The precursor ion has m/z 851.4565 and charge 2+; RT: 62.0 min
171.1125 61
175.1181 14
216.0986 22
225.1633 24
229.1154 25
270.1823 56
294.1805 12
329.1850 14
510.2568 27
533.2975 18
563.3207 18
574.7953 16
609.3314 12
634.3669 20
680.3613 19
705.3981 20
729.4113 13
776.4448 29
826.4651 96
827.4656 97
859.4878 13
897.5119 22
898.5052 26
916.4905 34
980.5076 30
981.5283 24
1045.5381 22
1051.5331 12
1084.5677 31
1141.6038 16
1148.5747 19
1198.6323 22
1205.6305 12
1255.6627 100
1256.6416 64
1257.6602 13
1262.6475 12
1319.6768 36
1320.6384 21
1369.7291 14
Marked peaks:
175.1181,y1
563.3207,y4
634.3669,y5
705.3981,y6
776.4448,y7
980.5076,y9
1051.5331,y10
1148.5747,y11
574.7953,y11^2
1205.6305,y12
1262.6475,y13
1319.6768,y14
171.1125,b2
270.1823,b3
1141.6038,y12-CH4SO
1198.6323,y13-CH4SO
Best hit: VAVIGGGPAGM(+15.99)AAAFQLR (prob. 99%)
Formula: C75H124N22O21S
Monoisotopic mass: 1700.9032 Da
Matched intensity: 34%
Bonds covered: 13 of 17
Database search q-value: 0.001
Measured neutral mass: 1700.898 Da
Order taken from the database: V1-A2, G10-M11, F15-L17

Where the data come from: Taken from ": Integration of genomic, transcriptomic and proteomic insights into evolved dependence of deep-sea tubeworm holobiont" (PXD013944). Recorded for this sample: organism: Paraescarpia echinospica with endosymbiont; material: trophosome; setting: deep-sea cold seep. enzyme=trypsin. Spectrometer: LTQ Orbitrap.